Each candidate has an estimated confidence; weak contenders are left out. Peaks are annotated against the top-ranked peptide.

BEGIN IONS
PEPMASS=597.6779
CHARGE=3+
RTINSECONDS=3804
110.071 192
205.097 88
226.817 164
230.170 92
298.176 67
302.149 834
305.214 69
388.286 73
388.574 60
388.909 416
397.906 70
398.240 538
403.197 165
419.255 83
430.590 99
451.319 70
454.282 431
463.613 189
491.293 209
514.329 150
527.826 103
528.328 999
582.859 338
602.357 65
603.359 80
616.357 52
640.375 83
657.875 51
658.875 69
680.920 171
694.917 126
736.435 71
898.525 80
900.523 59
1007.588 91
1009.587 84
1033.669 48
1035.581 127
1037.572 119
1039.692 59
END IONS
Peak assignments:
y(1)+ +W 205.097
y(2)+ +P 302.149
y(3)+ +T 403.197
b(1)+ +[TMTpro]-N 419.255
b(4)++ +FGK[TMTpro] 528.328
b(7)++ +HPV 694.917
b(8)-H2O++ 736.435
int. PVT 298.176
H immonium 110.071
tag ion 305.214
Potential peptides: {"[TMTpro]-NFGK[TMTpro]HPVTPW": 0.99}
Mods: a TMTpro tag on the N-terminus and a TMTpro tag on K4
Formula: C73[13C]14H129N17[15N]4O19
Intensity explained: 39%
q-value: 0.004
Termini: one end was not made by the enzyme
Order taken from the database: F2-K4, H5-V7

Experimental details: Proteins were subjected to digestion with trypsin. Note that the instrument was Orbitrap Fusion Lumos.